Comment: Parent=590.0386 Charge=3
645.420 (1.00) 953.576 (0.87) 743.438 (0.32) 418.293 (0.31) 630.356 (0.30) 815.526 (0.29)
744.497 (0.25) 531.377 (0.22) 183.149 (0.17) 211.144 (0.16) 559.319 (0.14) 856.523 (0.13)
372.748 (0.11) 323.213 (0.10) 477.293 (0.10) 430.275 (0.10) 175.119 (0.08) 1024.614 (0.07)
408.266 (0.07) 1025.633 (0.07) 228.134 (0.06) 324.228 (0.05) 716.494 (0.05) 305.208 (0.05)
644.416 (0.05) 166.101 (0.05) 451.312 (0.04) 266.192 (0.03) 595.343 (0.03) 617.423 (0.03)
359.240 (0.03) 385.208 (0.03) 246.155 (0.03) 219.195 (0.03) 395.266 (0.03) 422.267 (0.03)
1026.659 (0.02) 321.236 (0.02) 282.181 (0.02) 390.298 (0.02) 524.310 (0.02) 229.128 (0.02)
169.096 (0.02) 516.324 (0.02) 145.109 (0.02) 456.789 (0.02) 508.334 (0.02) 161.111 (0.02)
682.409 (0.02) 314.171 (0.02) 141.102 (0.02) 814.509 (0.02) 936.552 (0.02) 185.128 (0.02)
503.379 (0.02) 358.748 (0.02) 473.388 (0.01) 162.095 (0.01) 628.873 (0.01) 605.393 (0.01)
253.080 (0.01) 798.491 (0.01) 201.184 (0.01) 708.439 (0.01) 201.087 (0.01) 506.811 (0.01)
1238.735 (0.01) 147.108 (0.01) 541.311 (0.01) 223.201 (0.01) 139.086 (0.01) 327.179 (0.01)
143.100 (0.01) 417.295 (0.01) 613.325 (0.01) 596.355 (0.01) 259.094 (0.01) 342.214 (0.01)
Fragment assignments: b3 645.420, y9 953.576, y7 743.438, b1 418.293, y6 630.356, b5 815.526, b4 744.497, b2 531.377, internal PL-CO 183.149, internal PL 211.144, y5 559.319, y8 856.523, y9^2 477.293, y4 430.275, y1 175.119, y10 1024.614, internal LN 228.134, internal PLL 324.228, a4 716.494, internal PLLAEA 595.343, a3 617.423, y3 359.240, internal LAEA 385.208, y2 246.155, internal APLL 395.266, internal APL 282.181, a1 390.298, internal PLLAE 524.310, y2-NH3 229.128, internal AP 169.096, internal LAE 314.171, internal AP-CO 141.102, y9-NH3 936.552, internal LA 185.128, a2 503.379, b5-NH3 798.491, internal AE 201.087, y5-H2O 541.311, y6-NH3 613.325, y3-NH3 342.214
Shortlist:
1) (itraq8)-LLNVAPLLAEAIAR	99%
Modifications: an iTRAQ 8-plex tag on the N-terminus
Monoisotopic mass: 1767.0925 Da
Error: +0.8 ppm
Cleavages seen: 13 of 13
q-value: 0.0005
From protein: ribose-phosphate diphosphokinase (PTTT1_LOCUS9031, A0A8J9T0B5)
Protein positions: 150-163
Taxon: Phaeodactylum tricornutum
Measured neutral mass: 1767.094 Da
Order not fixed by the main ion series: none

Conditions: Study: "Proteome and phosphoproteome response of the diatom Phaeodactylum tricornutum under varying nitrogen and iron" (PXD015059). Origin (species): Phaeodactylum tricornutum. Recorded for this sample: material: cells. Peptides were generated by digestion with trypsin. What were the spectra measured on? LTQ Orbitrap Velos.